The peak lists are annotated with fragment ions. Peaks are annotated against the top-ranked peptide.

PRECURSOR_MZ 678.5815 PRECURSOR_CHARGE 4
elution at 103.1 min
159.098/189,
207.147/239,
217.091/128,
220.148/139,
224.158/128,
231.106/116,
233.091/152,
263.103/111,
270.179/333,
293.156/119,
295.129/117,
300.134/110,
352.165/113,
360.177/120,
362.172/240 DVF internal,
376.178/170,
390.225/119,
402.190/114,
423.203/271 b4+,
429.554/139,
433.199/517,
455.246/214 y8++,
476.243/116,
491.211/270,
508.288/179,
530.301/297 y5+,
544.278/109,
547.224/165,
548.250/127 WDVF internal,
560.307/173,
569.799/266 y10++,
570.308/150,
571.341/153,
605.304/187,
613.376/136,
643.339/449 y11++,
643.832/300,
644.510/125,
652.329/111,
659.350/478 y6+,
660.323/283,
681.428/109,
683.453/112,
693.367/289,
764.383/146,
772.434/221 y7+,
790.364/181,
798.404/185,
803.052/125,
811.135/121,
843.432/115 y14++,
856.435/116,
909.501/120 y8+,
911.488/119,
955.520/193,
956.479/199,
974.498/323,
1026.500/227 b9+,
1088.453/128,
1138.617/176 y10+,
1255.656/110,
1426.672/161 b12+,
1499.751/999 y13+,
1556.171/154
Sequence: FAFGLFDLDWDVFTQHIEGAINR - probable
Molecular formula: C128H179N31O35; Monoisotopic mass: 2710.3180 Da; Intensity explained: 35%; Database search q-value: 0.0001; Taxon: Rattus norvegicus; Measured neutral mass: 2710.297 Da; Order taken from the database: F1-G4, L5-D9, D11-V12, T14-Q15, G19-R23

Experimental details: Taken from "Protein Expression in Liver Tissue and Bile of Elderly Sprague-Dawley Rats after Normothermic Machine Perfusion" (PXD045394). The biological material was derived from Rattus norvegicus. Sample conditions: strain: Sprague-Dawley; material: liver tissue. The proteins were cleaved with trypsin. Instrument | impact II.